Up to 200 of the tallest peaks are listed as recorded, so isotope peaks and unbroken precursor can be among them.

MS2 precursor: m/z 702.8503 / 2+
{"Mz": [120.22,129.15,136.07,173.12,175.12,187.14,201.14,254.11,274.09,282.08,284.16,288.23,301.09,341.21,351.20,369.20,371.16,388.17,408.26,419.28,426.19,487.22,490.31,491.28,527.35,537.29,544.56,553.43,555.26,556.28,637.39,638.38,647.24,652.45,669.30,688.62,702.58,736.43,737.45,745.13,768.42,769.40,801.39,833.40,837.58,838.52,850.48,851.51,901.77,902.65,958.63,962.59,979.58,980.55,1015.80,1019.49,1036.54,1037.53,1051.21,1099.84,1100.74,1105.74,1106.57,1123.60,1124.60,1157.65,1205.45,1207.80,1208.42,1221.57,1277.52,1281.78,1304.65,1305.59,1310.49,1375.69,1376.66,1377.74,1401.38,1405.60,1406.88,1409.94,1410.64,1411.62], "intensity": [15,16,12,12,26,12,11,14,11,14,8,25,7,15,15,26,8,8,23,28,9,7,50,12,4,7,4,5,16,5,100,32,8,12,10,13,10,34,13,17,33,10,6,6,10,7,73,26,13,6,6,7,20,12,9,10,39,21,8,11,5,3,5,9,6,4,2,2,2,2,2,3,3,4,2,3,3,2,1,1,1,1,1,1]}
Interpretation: (pyro)-QGLSGENVFAMLR (almost certain)
Elemental formula: C61H97N17O19S; Precursor mass error: -0.5 ppm; Matched intensity: 73%; Cleavages seen: 10 of 12; Order taken from the database: Q1-L3
Ion assignments: 175.12 -> y1 | 288.23 -> y2 | 419.28 -> y3 | 490.31 -> y4 | 637.39 -> y5 | 736.43 -> y6 | 850.48 -> y7 | 979.58 -> y8 | 1036.54 -> y9 | 1123.60 -> y10 | 282.08 -> b3 | 369.20 -> b4 | 426.19 -> b5 | 555.26 -> b6 | 669.30 -> b7 | 768.42 -> b8 | 833.40 -> y7-17 | 962.59 -> y8-17 | 1019.49 -> y9-17 | 1106.57 -> y10-17 | 553.43 -> y10-18^2 | 351.20 -> b4-18 | 408.26 -> b5-18 | 537.29 -> b6-18 | 254.11 -> a3 | 341.21 -> a4 | 527.35 -> a6 | 120.22 -> imm(F) | 491.28 -> y4 M+1 | 556.28 -> b6 M+1 | 638.38 -> y5 M+1 | 737.45 -> y6 M+1 | 769.40 -> b8 M+1 | 851.51 -> y7 M+1 | 980.55 -> y8 M+1 | 1037.53 -> y9 M+1 | 1124.60 -> y10 M+1

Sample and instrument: organism=Mus musculus. Sample details: strain: TX1072 female embryonic stem cell line or derived clone; material: embryonic stem cell nuclear extract; extract: anti-FLAG immunoprecipitation, on-bead digest. The enzyme used for digestion was trypsin. Note that the data were acquired on Orbitrap Fusion with HCD fragmentation. Fragment m/z values are accurate only to about 0.5.